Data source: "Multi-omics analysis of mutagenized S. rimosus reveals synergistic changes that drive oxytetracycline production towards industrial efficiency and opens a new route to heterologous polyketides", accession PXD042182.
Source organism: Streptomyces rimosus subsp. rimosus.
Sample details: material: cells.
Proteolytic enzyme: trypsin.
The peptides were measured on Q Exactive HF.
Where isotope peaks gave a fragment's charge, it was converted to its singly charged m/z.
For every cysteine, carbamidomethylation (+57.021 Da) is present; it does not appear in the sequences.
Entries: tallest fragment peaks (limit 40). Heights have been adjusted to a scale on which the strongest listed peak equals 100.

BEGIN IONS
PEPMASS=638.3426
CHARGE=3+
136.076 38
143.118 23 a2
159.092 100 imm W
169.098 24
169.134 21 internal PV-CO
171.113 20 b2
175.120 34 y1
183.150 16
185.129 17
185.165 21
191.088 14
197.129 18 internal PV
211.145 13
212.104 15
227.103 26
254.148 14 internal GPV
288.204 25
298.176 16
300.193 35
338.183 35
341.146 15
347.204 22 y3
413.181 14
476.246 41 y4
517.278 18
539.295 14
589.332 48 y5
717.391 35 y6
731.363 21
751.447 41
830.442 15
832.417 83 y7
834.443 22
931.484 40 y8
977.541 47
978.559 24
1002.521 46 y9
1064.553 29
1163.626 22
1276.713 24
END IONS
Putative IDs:
1. VAWTSLGPVAVDQLETAR	0.99
Precursor mass error: +0.3 ppm
Bonds covered: 9 of 17
Source protein: 2,3,4,5-tetrahydropyridine-2,6-dicarboxylate N-succinyltransferase (dapD, A0ABY3Z979)
Observed mass: 1912.006 Da
Specificity: one end was not made by the enzyme
Residues the ladder does not order: V1-A2, W3-V9, T16-A17